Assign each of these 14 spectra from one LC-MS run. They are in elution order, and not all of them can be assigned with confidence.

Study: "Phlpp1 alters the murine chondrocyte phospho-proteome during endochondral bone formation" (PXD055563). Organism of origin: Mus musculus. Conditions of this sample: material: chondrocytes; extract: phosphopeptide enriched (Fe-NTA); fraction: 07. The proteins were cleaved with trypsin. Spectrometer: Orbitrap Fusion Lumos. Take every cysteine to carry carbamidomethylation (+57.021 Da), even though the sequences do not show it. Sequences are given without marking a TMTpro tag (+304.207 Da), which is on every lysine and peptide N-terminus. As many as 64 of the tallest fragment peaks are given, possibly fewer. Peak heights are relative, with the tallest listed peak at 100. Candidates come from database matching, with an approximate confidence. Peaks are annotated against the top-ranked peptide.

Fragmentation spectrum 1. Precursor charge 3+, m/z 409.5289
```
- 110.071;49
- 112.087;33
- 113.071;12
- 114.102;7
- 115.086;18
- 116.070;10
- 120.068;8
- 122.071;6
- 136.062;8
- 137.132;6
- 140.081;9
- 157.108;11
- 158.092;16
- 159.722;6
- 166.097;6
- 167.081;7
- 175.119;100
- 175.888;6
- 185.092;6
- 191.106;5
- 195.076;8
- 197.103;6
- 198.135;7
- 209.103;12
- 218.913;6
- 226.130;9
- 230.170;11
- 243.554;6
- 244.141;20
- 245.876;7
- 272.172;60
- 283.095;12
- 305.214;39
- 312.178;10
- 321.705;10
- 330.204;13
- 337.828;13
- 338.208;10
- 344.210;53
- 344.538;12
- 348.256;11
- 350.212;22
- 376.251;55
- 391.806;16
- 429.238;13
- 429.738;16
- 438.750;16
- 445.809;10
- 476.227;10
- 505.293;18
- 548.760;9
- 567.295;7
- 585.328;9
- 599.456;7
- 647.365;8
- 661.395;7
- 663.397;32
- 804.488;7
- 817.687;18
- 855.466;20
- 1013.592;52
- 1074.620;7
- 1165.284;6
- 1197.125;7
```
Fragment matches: none made
Suggested sequence: unidentified

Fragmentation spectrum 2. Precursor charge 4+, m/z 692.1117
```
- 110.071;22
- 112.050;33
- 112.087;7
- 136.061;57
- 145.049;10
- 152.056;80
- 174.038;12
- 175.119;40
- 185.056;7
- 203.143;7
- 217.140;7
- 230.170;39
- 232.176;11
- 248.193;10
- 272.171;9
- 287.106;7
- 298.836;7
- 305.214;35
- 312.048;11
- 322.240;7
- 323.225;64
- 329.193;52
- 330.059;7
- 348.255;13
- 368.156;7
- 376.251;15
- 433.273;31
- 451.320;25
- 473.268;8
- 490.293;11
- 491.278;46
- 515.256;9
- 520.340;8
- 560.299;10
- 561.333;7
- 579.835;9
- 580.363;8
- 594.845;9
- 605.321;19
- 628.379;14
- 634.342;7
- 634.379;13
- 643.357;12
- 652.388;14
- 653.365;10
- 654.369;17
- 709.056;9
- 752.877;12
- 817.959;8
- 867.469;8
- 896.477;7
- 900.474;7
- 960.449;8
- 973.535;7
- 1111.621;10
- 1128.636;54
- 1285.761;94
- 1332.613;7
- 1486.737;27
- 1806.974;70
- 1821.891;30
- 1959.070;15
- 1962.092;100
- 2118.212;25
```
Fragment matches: none made
Suggested sequence: not identified

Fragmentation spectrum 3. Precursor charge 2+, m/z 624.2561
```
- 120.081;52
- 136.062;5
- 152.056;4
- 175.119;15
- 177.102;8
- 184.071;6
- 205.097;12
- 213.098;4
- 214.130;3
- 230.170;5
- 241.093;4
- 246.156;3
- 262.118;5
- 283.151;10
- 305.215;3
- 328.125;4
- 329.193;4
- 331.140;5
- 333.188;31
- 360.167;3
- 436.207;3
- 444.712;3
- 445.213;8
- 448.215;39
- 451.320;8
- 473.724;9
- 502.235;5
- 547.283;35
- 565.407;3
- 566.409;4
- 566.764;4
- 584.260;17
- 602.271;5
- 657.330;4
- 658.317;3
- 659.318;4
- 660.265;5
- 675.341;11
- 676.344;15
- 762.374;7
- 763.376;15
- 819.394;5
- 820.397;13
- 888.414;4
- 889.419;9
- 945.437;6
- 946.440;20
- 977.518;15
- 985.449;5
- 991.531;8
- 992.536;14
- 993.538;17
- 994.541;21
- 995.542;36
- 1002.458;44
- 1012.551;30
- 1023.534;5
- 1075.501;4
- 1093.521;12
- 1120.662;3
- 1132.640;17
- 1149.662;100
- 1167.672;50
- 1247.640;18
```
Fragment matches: none made
Suggested sequence: no confident match

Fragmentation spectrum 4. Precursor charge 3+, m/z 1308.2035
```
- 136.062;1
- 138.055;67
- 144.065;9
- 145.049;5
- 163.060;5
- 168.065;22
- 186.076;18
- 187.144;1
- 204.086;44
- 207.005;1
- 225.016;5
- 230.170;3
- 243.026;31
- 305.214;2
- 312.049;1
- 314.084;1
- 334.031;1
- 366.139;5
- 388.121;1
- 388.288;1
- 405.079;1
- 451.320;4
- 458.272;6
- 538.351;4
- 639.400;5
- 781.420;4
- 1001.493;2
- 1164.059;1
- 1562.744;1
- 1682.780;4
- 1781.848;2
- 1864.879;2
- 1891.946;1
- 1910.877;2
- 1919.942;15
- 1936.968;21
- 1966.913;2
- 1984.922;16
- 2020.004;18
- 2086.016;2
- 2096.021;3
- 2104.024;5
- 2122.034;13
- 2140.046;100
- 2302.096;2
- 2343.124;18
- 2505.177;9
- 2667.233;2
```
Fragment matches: none made
Suggested sequence: no peptide assigned

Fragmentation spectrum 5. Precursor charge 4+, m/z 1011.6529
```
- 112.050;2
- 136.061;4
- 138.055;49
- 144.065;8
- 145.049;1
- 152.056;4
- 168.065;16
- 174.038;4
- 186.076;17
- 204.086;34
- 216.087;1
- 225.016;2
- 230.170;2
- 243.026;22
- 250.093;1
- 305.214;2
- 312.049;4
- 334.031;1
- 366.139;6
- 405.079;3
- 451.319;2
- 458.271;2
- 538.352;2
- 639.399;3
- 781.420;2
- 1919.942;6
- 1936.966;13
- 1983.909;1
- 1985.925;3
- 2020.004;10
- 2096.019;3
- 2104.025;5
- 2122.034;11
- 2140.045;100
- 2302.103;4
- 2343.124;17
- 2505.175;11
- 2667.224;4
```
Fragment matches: none made
Suggested sequence: none found

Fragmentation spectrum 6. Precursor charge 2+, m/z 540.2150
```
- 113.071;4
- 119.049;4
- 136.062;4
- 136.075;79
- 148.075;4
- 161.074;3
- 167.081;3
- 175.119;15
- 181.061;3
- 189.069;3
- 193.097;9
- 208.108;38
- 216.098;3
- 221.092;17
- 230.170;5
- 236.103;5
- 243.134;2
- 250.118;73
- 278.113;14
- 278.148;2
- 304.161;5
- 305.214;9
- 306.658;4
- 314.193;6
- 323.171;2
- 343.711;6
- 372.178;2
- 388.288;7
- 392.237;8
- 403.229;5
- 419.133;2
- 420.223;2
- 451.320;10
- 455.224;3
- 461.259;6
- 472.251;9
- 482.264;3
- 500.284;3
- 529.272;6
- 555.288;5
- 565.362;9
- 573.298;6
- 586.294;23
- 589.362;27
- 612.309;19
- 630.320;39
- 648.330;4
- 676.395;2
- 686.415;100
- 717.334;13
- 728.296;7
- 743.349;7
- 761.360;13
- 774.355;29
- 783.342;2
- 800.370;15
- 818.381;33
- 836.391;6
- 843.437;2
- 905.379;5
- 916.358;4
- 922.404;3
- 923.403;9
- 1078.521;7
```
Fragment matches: none made
Suggested sequence: not identified

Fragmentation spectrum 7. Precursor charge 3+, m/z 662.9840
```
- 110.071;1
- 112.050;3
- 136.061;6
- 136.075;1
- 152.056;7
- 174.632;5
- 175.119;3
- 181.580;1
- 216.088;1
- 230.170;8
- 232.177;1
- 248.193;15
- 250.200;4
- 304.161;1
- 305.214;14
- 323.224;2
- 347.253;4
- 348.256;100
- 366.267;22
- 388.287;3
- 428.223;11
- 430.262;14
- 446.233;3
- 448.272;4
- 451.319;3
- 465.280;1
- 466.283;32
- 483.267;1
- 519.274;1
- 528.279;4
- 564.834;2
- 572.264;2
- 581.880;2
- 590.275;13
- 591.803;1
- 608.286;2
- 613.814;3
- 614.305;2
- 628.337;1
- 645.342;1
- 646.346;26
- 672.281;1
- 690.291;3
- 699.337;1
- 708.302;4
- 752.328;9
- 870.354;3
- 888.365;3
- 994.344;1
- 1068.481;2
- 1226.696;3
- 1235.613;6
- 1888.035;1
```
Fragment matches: none made
Suggested sequence: unidentified

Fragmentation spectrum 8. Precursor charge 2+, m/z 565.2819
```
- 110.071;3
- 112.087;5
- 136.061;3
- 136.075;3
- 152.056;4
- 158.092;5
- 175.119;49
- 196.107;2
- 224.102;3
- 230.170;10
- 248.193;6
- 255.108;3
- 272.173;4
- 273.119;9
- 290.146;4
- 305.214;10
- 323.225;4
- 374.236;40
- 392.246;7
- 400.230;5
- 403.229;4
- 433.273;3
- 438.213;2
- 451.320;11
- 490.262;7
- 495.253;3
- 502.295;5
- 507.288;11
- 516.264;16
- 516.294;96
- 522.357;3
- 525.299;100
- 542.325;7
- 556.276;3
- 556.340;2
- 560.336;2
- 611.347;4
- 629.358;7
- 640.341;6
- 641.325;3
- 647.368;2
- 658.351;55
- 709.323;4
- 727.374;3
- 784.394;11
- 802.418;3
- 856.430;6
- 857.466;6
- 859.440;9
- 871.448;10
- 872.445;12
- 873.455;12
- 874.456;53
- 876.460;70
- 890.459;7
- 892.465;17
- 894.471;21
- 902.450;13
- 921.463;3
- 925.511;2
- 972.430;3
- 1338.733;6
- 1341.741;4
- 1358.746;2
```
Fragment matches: 516.294: precursor-H3PO4²⁺, 658.351: y6, 175.119: y1, 305.214: tag ion, 273.119: y2-NH3, 490.262: y4, 629.358: b4-H3PO4, 542.325: b3-H3PO4, 857.466: b6-H3PO4, 640.341: y6-H2O, 158.092: y1-NH3, 112.087: R-NH3 immonium, 403.229: y3, 290.146: y2, 709.323: b4-H2O, 556.276: precursor-H2O²⁺, 641.325: y6-NH3
Suggested sequence: S[Phospho]PASIDR (95%)
Calculated mass: 1128.5501 Da; Bonds covered: 5 of 6; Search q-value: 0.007

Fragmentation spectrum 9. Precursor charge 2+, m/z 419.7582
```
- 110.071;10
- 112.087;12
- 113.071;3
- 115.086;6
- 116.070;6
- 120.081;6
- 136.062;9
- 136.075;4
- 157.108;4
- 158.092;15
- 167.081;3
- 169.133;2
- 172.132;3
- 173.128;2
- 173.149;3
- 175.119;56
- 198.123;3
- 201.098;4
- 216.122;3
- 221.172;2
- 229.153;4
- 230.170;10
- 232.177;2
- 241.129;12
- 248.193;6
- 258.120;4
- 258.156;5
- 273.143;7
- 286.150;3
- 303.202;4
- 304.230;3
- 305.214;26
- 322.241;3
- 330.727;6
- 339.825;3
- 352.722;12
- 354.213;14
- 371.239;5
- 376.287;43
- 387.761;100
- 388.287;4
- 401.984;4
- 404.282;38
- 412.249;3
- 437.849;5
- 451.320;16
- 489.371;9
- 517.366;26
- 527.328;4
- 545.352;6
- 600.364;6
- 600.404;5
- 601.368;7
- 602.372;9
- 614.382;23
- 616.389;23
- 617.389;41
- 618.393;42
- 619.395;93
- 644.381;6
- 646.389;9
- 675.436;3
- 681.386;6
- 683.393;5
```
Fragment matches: none made
Suggested sequence: no reliable match

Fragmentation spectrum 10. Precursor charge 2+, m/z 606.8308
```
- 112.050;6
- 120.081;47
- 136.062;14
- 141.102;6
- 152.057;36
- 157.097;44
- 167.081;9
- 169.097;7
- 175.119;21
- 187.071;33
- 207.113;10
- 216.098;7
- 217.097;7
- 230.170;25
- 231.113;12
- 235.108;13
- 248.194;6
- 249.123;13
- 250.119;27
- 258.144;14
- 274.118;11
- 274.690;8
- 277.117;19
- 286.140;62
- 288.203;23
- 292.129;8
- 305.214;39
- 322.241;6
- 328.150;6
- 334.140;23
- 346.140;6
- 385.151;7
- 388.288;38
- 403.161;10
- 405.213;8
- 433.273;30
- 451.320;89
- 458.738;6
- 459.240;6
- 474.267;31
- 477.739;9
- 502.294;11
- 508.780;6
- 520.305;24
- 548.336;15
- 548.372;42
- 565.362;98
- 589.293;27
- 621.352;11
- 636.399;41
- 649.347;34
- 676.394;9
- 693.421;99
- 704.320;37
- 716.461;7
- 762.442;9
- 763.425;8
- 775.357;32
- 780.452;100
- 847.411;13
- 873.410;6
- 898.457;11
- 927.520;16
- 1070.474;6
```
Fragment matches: 120.081: F immonium, 305.214: tag ion, 649.347: b3, 433.273: b1, 520.305: b2, 175.119: y1, 621.352: a3, 502.294: b2-H2O
Suggested sequence: QSELFER (30%)

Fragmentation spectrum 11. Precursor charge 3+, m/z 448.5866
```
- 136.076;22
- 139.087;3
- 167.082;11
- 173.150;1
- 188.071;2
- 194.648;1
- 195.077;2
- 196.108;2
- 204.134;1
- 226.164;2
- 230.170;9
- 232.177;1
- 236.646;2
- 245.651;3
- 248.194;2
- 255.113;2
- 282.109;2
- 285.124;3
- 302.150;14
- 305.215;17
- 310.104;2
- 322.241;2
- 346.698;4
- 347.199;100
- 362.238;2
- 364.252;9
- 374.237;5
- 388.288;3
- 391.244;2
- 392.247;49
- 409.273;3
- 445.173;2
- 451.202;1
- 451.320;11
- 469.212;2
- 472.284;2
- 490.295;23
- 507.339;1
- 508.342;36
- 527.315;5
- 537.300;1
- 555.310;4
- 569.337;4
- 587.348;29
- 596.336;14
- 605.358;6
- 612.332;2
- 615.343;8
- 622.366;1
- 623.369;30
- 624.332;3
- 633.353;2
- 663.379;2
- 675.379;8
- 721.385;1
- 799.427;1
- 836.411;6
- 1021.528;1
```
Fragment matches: none made
Suggested sequence: no reliable match

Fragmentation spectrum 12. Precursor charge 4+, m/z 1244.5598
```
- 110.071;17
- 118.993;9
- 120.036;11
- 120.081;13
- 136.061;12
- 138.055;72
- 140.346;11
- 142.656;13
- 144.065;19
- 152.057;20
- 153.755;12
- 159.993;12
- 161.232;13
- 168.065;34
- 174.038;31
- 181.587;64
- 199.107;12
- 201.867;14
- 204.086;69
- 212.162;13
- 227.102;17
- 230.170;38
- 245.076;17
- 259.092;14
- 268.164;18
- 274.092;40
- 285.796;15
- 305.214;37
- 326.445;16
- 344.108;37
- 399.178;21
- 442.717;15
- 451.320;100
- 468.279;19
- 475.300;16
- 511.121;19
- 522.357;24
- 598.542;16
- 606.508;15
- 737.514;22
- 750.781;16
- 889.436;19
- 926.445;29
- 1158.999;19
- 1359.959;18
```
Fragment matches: none made
Suggested sequence: no confident match

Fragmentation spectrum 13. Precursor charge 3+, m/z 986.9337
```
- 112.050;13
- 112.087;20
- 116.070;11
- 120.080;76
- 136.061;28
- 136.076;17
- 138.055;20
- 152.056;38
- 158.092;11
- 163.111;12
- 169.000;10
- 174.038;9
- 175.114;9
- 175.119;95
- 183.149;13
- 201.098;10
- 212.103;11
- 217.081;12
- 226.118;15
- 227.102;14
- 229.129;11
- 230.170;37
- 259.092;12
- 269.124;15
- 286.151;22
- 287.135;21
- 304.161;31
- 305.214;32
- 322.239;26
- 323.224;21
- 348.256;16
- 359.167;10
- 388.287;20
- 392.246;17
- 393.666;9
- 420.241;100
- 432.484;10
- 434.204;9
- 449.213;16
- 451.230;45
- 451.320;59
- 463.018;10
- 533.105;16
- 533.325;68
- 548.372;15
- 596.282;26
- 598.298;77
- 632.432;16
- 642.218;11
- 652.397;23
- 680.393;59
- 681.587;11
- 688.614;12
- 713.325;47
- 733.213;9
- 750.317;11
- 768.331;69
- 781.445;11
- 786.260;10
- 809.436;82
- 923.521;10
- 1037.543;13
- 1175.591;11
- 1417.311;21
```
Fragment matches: none made
Suggested sequence: unidentified

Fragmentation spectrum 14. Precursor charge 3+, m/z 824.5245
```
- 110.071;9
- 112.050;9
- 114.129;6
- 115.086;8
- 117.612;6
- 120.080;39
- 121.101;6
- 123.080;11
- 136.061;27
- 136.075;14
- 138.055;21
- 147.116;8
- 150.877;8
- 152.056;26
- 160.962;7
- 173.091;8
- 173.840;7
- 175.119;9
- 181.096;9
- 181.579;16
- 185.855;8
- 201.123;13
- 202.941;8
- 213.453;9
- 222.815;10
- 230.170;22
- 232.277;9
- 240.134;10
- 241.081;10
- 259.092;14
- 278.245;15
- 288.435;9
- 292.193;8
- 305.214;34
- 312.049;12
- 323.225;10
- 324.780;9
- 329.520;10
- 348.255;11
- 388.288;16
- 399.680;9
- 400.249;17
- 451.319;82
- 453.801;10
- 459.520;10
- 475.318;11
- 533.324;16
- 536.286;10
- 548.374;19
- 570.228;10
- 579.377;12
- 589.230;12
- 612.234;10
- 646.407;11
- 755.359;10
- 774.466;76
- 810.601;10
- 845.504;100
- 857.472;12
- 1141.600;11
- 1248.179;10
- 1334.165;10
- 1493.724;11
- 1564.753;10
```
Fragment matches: none made
Suggested sequence: none found